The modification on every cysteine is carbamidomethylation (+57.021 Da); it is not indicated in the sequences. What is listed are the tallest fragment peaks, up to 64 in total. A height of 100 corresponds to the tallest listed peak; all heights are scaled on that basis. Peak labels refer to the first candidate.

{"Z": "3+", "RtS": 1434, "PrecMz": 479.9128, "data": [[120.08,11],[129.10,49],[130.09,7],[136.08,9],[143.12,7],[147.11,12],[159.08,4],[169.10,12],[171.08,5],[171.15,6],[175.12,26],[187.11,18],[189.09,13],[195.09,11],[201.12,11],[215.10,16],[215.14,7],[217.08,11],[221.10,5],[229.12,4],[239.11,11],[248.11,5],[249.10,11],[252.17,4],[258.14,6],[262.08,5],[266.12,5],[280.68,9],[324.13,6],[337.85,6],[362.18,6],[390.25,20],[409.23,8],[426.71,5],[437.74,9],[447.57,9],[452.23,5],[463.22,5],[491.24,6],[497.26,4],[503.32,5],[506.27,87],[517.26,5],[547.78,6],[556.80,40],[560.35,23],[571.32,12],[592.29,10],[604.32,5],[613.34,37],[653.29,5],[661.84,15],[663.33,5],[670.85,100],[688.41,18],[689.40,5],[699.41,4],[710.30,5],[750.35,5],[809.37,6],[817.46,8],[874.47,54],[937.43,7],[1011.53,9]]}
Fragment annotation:
y1 +K	147.11
y4 +SEQ	491.24
y5 +T	592.29
y6 +A	663.33
y7 +S	750.35
b2 +SE	217.08
y1-H2O	129.10
y1-NH3	130.09
y2-NH3	258.14
a2	189.09
Sequence: SEIKVMSATSEQK
Chance of being right: 0.90
Formula: C59H104N16O23S; Monoisotopic mass: 1436.7181 Da; Mass error: -1.1 ppm; Intensity explained: 14%; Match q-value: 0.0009; Protein's organism: Dicentrarchus labrax

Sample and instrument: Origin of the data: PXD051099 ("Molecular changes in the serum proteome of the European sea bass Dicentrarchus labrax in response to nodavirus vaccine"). This one is from Dicentrarchus labrax. Experimental condition: material: blood serum. The sample was digested using trypsin. Analysis was carried out on Orbitrap Exploris 480.